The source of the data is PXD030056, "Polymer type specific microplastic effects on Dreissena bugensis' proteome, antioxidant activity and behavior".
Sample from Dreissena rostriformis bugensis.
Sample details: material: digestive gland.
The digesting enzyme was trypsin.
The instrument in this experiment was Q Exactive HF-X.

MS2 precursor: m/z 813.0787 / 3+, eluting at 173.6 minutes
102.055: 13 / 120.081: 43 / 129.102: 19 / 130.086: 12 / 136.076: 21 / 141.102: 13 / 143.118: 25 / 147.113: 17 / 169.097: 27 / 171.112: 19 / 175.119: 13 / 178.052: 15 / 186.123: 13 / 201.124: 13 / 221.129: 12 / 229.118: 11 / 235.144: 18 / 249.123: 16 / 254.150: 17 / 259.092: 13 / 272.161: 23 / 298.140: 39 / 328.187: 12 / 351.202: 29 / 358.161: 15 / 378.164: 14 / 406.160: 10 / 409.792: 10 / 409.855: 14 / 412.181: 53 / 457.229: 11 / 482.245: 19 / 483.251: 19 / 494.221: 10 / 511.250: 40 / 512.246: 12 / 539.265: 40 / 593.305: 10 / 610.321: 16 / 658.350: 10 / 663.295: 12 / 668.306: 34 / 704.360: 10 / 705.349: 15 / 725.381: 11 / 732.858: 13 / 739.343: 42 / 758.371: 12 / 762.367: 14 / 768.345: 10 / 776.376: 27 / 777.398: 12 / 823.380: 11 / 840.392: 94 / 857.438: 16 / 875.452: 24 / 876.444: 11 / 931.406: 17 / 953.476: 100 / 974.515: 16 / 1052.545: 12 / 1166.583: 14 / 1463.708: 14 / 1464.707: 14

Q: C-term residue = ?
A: K, lysine.

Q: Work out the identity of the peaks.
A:
ion	m/z
y_1 +K	147.113
y_3 +GF	351.202
y_4 +M	482.245
y_5 +G	539.265
y_6 +E	668.306
y_7 +A	739.343
y_8 +T	840.392
y_9 +L	953.476
y_10 +V	1052.545
y_11 +N	1166.583
y_14 +PAE	1463.708
b_2 +GI	171.112
b_3 +T	272.161
b_7	776.376
b_8 +V	875.452
b_9 +V	974.515
y_1-18	129.102
y_1-17	130.086
b_3-18	254.150
b_7-18	758.371
b_8-18	857.438
a_2	143.118
int. PA-28	141.102
int. PA	169.097
int. EV-28	201.124
int. TF-28	221.129
int. EV	229.118
int. TF	249.123
int. EE	259.092
int. PAE	298.140
int. EVV	328.187
int. EEV	358.161
int. TFE	378.164
int. FEE	406.160
int. PAEN	412.181
int. EEVV	457.229
int. PAENV	511.250
imm(E)	102.055
imm(F)	120.081
y_14 M+1	1464.707

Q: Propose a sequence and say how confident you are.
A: GITFEEVVVPAENVLTAEGMGFK [99%]

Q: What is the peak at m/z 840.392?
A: Peak at m/z 840.392, assigned y_8: the last 8 residues (TAEGMGFK), charge 1+.

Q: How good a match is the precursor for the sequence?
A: Since the calculated m/z is 813.0822, the error works out to -4.3 ppm.

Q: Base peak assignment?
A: The peak at m/z 953.476 is assigned to y_9, which represents the last 9 residues (LTAEGMGFK), charge 1+.